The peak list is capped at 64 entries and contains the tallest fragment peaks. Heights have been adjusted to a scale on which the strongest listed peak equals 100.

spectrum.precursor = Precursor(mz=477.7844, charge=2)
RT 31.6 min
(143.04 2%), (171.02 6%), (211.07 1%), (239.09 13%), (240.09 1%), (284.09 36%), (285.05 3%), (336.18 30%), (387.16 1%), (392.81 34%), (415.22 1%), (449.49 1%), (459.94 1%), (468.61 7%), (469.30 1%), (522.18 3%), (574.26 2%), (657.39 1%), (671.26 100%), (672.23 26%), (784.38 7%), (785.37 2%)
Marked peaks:
m/z 239.09: y_5 2+
m/z 671.26: y_7
m/z 336.18: y_7 2+
m/z 784.38: y_8
m/z 392.81: y_8 2+
m/z 171.02: b_2
m/z 284.09: b_3
m/z 143.04: a_2
m/z 468.61: prec-H2O 2+
m/z 672.23: y_7 M+1
m/z 785.37: y_8 M+1
Possible sequences:
1. GLLPPVSSGK 0.99
PTMs: none
Molecular formula: C43H75N11O13
Calculated mass: 953.5546 Da
Share of listed intensity explained: 94%
Bonds covered: 3 of 9
Observed mass: 953.554 Da
Order taken from the database: G1-L2, V6-K10

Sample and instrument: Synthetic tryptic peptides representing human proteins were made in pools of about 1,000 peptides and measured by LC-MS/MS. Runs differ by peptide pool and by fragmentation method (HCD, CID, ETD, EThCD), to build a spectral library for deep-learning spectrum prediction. Sample conditions: run type: standard; material: synthetic tryptic peptide pool. Peptides were fragmented with CID and the spectra were recorded on Orbitrap Fusion ETD. The fragment scans are low resolution (about ±0.5 m/z). The peptides are synthetic standards.